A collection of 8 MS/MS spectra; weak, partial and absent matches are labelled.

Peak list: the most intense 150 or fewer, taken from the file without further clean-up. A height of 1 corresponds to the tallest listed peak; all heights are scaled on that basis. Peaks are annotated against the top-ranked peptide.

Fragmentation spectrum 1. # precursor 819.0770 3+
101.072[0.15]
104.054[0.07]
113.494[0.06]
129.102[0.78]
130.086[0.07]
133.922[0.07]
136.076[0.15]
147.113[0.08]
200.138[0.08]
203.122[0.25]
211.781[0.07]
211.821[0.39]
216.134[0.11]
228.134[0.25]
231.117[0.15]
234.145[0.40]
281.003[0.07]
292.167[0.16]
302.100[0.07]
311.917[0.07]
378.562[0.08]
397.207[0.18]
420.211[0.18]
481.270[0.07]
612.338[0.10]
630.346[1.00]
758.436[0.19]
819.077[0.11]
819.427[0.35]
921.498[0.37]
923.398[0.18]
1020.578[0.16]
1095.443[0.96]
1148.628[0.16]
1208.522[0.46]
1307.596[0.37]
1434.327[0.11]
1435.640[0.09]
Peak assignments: y1+ 147.113, y2+ 234.145, y4+ 420.211, y6+ 630.346, y7+ 758.436, y8+ 921.498, y9+ 1020.578, y10+ 1148.628, b2+ 231.117, b7+ 923.398, b9+ 1095.443, b10+ 1208.522, b11+ 1307.596, b12+ 1435.640, y1-H2O+ 129.102, y1-NH3+ 130.086, y2-H2O+ 216.134, y6-H2O+ 612.338, a2+ 203.122, precursor+++ 819.077, int(VQ-CO) 200.138, int(VQ) 228.134, int(YK) 292.167, int(EN(+0.98)G) 302.100, int(PIGE) 397.207, Q immonium 101.072, M immonium 104.054, Y immonium 136.076
Best candidate: MVYREEN(+0.98)GDIVQVYKPIGESK (95%)

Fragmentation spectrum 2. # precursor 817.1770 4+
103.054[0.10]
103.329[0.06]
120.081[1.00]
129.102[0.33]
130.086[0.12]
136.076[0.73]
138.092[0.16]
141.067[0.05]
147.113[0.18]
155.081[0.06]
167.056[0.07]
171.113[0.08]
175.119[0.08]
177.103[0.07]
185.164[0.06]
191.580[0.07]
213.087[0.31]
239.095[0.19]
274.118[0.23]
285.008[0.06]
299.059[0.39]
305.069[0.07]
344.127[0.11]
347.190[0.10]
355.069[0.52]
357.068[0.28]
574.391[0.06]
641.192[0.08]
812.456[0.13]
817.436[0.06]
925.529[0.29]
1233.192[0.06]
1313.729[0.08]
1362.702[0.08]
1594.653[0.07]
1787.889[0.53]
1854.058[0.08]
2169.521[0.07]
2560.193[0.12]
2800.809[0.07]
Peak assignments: y1+ 147.113, y3+ 347.190, y12+ 1313.729, y16+ 1787.889, b8+ 812.456, b9+ 925.529, y1-H2O+ 129.102, y1-NH3+ 130.086, int(GL) 171.113, int(PD) 213.087, int(PDM) 344.127, F immonium 120.081, Y immonium 136.076
Best candidate: KVGLIDADIYGFSVPDMMGITVRPTIEGE(+14.02)K (35%)

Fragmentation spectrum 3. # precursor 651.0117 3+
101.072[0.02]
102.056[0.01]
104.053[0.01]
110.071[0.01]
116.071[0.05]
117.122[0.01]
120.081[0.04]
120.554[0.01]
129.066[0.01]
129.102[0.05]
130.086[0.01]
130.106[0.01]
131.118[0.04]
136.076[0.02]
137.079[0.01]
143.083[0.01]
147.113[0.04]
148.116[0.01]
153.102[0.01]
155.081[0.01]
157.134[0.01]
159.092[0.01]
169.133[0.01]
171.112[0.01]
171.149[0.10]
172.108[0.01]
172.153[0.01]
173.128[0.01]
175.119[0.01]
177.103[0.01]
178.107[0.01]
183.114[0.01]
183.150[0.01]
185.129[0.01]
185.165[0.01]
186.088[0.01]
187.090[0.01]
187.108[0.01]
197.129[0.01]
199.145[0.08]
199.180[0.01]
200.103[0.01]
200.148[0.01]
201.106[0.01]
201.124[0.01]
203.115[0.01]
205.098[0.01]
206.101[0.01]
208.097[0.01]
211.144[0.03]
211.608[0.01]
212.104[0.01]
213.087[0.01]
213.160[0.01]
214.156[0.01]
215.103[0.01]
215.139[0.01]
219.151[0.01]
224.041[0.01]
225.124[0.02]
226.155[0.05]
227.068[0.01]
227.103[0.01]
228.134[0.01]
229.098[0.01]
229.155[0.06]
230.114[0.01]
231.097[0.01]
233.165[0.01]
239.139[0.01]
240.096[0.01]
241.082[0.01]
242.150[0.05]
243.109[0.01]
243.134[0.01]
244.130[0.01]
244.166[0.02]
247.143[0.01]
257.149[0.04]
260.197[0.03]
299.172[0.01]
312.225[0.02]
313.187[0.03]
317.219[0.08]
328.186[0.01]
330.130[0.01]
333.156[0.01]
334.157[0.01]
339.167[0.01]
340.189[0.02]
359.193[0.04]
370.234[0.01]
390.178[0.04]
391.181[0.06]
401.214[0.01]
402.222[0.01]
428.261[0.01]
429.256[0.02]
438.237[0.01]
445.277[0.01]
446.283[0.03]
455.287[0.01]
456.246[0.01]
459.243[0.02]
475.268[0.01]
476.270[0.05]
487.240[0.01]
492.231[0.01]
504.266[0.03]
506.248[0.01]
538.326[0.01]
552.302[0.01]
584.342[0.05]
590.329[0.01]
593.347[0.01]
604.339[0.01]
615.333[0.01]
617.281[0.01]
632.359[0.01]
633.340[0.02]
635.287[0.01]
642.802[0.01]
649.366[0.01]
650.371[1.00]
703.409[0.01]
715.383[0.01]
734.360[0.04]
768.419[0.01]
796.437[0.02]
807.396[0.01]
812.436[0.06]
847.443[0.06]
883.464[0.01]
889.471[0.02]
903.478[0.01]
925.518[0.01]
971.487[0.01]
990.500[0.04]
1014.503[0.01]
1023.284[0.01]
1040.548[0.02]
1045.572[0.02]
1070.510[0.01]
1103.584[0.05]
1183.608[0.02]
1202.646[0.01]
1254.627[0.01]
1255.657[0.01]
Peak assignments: y1+ 147.113, y3+ 359.193, y5+ 584.342, y6+ 715.383, y7+ 812.436, y8+ 925.518, y9+ 1040.548, y10+ 1183.608, b2+ 242.150, b3+ 313.187, b7+ 768.419, y1-H2O+ 129.102, y1-NH3+ 130.086, y2-H2O+ 244.130, b2-NH3+ 225.124, b5-NH3+ 552.302, a2+ 214.156, Q immonium 101.072, M immonium 104.053, y1-H2O+ M+1 130.106, y1+ M+1 148.116
Best candidate: LQALE(+14.02)QAE(+14.02)DLPMPKPDK (85%)

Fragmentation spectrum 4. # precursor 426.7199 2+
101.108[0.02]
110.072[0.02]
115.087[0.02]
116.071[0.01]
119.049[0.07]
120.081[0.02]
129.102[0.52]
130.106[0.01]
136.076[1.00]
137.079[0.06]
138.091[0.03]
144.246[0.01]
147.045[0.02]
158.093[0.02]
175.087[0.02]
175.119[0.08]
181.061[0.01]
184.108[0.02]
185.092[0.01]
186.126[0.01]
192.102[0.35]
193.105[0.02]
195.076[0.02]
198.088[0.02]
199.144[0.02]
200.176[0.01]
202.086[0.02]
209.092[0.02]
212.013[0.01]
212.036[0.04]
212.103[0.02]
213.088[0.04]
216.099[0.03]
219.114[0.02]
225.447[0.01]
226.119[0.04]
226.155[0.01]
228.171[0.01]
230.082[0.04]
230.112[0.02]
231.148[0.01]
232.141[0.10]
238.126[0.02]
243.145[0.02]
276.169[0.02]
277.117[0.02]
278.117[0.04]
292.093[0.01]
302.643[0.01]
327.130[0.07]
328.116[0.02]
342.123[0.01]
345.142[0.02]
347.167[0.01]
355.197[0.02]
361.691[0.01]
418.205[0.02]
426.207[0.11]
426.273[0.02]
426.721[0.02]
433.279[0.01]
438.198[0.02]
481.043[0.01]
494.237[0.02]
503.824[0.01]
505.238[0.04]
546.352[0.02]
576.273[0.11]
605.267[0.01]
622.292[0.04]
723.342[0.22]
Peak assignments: y1+ 175.119, y3+ 347.167, y4+ 494.237, y5+ 622.292, y6+ 723.342, y1-NH3+ 158.093, y5-NH3+ 605.267, y5-H2O++ 302.643, a1+ 101.108, F immonium 120.081
Best candidate: KTQFGDR via the M+1 peak (75%)

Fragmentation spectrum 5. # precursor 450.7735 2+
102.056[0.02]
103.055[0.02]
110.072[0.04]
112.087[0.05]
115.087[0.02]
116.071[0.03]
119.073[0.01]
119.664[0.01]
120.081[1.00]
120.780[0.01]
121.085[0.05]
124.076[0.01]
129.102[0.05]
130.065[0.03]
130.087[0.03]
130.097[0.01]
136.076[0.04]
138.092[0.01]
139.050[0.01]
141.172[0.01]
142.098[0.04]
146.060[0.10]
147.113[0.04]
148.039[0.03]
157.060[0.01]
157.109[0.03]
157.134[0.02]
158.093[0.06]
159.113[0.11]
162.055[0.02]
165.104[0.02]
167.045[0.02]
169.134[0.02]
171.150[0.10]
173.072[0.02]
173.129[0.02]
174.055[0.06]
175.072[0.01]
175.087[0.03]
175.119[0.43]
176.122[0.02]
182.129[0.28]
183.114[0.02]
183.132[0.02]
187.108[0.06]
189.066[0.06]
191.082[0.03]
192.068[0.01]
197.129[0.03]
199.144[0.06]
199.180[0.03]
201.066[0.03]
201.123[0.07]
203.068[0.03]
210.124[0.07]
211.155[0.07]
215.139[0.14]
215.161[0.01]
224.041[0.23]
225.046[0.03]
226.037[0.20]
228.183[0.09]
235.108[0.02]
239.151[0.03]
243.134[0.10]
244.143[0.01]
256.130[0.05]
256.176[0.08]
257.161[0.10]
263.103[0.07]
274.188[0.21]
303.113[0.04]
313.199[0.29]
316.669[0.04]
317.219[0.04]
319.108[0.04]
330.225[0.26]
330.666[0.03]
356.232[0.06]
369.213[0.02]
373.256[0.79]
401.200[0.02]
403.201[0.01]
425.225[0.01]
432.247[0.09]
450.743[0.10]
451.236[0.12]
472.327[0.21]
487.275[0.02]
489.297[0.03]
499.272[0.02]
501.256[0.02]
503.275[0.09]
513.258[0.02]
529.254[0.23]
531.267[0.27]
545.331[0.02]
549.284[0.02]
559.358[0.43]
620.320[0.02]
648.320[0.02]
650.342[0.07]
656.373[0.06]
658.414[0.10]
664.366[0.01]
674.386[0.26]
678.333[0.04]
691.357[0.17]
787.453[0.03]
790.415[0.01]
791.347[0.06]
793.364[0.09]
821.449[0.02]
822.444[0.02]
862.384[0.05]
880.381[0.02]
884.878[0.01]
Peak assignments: y1+ 147.113, y3+ 317.219, y4+ 432.247, y5+ 545.331, y6+ 658.414, y7+ 787.453, b2+ 243.134, y1-H2O+ 129.102, y1-NH3+ 130.087, a2+ 215.139, E immonium 102.056
Best candidate: LEIIN(+0.98)GLK (90%)

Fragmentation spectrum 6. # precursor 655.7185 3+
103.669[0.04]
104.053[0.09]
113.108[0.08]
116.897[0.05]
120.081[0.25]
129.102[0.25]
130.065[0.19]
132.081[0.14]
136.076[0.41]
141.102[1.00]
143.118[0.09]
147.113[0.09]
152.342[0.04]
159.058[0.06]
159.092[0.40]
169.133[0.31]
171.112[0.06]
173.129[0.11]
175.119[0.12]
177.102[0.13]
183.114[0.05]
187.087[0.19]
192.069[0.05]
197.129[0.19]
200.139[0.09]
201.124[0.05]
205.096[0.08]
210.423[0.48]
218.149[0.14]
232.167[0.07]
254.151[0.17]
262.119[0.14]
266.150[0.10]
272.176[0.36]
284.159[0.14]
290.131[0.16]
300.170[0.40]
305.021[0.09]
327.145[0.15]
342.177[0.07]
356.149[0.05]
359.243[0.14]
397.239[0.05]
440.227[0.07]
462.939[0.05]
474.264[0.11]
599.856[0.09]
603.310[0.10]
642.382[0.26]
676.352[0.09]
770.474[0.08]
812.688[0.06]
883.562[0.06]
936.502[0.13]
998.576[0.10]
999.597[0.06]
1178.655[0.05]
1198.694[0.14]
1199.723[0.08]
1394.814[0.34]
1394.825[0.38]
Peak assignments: y1+ 147.113, y2+ 218.149, y6+ 642.382, y7+ 770.474, y8+ 883.562, y9+ 998.576, y11+ 1198.694, y11++ 599.856, y13+ 1394.825, b2+ 300.170, y1-H2O+ 129.102, y2-H2O+ 200.139, y2-NH3+ 201.124, b4-H2O+ 440.227, a2+ 272.176, int(PVS-H2O) 266.150, int(PVS) 284.159, W immonium 159.092
Best candidate: IWASIPVSIDLKPIAE(+14.02)AK (85%)

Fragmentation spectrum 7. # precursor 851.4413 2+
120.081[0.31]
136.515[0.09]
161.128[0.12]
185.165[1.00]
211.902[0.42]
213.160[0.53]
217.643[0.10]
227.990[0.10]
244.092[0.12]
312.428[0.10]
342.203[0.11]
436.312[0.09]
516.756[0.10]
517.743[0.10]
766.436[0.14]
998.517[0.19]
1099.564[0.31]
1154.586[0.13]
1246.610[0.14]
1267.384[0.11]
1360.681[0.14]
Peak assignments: none made
Best candidate: unassigned

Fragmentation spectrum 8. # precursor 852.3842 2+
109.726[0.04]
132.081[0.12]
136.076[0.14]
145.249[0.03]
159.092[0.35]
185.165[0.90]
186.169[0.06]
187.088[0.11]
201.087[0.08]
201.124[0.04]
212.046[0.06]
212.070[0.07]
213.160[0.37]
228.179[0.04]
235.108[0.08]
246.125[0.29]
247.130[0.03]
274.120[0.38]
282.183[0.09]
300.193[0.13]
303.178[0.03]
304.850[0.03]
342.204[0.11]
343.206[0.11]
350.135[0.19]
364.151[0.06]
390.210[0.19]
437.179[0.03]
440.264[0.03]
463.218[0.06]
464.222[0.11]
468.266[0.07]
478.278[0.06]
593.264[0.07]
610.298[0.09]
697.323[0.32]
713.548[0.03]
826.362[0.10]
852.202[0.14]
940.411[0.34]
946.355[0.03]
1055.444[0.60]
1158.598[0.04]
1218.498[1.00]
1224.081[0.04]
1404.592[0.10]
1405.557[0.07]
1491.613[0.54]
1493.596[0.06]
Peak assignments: y2+ 303.178, y3+ 390.210, y5+ 610.298, y6+ 697.323, y7+ 826.362, y8+ 940.411, y9+ 1055.444, y10+ 1218.498, y11+ 1404.592, y12+ 1491.613, b2+ 213.160, b3+ 300.193, y5-NH3+ 593.264, b3-H2O+ 282.183, b4-H2O+ 468.266, a2+ 185.165, int(IS) 201.124, int(SW-CO) 246.125, int(SW) 274.120, Y immonium 136.076, W immonium 159.092, a2+ M+1 186.169, int(SW-CO) M+1 247.130
Best candidate: VISWYDNESGYSNR(+14.02) (90%)

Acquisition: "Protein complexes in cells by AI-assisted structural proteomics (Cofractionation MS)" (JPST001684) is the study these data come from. Sample: Bacillus subtilis subsp. subtilis str. 168. Cleavage enzyme: trypsin. Data were collected on Q Exactive.